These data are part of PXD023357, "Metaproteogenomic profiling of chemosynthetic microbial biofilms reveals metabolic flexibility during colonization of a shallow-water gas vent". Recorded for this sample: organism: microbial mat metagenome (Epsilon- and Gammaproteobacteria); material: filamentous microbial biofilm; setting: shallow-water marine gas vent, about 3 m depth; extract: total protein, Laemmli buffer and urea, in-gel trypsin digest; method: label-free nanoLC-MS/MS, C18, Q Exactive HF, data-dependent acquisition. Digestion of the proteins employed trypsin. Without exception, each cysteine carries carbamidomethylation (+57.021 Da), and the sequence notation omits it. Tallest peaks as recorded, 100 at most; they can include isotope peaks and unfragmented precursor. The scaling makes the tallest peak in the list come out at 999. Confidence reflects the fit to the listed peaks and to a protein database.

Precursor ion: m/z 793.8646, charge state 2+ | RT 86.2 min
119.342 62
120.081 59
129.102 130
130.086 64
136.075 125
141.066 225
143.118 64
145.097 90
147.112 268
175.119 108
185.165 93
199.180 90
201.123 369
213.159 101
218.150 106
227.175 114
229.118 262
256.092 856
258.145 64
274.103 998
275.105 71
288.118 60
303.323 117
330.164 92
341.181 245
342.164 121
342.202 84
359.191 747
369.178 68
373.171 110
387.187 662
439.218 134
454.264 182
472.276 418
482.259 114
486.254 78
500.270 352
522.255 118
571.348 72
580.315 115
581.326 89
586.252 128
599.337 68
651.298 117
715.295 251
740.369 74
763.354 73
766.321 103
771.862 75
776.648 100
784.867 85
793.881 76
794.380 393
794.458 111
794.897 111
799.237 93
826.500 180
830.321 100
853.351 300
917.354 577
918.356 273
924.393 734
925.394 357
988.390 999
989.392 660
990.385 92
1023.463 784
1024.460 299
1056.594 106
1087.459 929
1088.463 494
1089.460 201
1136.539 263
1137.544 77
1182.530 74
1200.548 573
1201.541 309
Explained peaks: 147.11: y1 +K, 439.22: y3 +YE, 586.25: y4 +M[+15.9949], 715.30: y5 +E, 830.32: y6 +D, 917.35: y7 +S, 988.39: y8 +A, 1087.46: y9 +V, 1200.55: y10 +L, 288.12: b3 +GTE, 387.19: b4 +V, 500.27: b5 +L, 599.34: b6 +V, 129.10: y1-H2O, 130.09: y1-NH3, 258.15: y2-H2O, 522.26: y4-CH4SO, 651.30: y5-CH4SO, 766.32: y6-CH4SO, 853.35: y7-CH4SO, 924.39: y8-CH4SO, 1023.46: y9-CH4SO, 1136.54: y10-CH4SO, 1182.53: y10-H2O, 141.07: b2-H2O, 369.18: b4-H2O, 482.26: b5-H2O, 581.33: b6-H2O, 359.19: a4, 472.28: a5, 571.35: a6, 185.17: int VL-CO, 201.12: int EV-CO, 213.16: int VL, 229.12: int EV, 256.09: int ASD-H2O, 274.10: int ASD, 330.16: int TEV, 342.20: int EVL, 373.17: int VASD, 136.08: Imm-Y, 275.11: int ASD iso1, 918.36: y7 iso1, 925.39: y8-CH4SO iso1, 989.39: y8 iso1, 1024.46: y9-CH4SO iso1, 1088.46: y9 iso1, 1089.46: y9 iso2, 1137.54: y10-CH4SO iso1, 1201.54: y10 iso1
Proposed peptide: GTEVLVASDEM[+15.9949]YEK 99%
Error: -2.2 ppm | Explained intensity: 83% | Backbone bonds with an ion: 10 of 13 | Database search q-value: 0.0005 | Measured neutral mass: 1585.715 Da